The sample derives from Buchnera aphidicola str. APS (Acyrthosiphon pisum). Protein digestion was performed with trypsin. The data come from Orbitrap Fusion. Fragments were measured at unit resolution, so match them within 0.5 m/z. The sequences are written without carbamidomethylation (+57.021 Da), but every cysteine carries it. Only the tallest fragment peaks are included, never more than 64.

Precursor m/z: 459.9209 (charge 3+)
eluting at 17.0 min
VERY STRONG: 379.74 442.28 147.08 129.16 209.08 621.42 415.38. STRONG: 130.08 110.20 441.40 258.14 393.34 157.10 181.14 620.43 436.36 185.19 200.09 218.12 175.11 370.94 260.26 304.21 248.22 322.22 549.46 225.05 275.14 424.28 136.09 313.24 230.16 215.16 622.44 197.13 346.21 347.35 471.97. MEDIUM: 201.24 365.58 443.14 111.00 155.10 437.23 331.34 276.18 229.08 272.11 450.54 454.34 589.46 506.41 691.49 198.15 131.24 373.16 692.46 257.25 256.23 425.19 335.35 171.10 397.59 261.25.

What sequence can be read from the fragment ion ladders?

Converting the precursor at m/z 459.9209 (3+) to neutral mass gives 1376.741 Da.

The y series is read from the C-terminus and starts from water plus a proton (19.018):
y1 147.08: +128.06 = K/Q
y2 248.22: +101.14 = T
y3 335.35: +87.13 = S
y4 436.36: +101.01 = T
y5 549.46: +113.10 = L/I
y6 620.43: +70.97 = A
Interval from the last y ion to the full peptide (MH+): 757.32 = residues left unassigned

b ladder as read from the N-terminus, with a proton (1.007) as the base:
b2 209.08: +208.07 = perhaps A + H (order unknown)
b3 322.22: +113.14 = L/I
b4 393.34: +71.12 = A
b5 506.41: +113.07 = L/I
b6 621.42: +115.01 = D

Given the precursor mass, the b ion at 621.42 and the y ion at 620.43 break bonds that are 136.91 apart: H

Reading, N- to C-terminus: [gap 208.07]LALDHALTST(K/Q) (unresolved stretches are given as masses). Mass does not tell L from I, so L stands for either.

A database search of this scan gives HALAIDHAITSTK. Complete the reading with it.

- HA: calculated 208.096, observed 208.07
The whole peptide comes to 1376.741 Da, against 1376.741 measured.

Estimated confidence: high, 99%
Assignments:
110.20  immonium H
129.16  y1-18
147.08  y1
181.14  a2
197.13  b4(2+)
209.08  b2
230.16  y2-18
248.22  y2
304.21  b3-18
322.22  b3
335.35  y3
393.34  b4
415.38  b8(2+)
436.36  y4
437.23  y4 isotope
471.97  b9(2+)
506.41  b5
549.46  y5
620.43  y6
621.42  b6
622.44  b6 isotope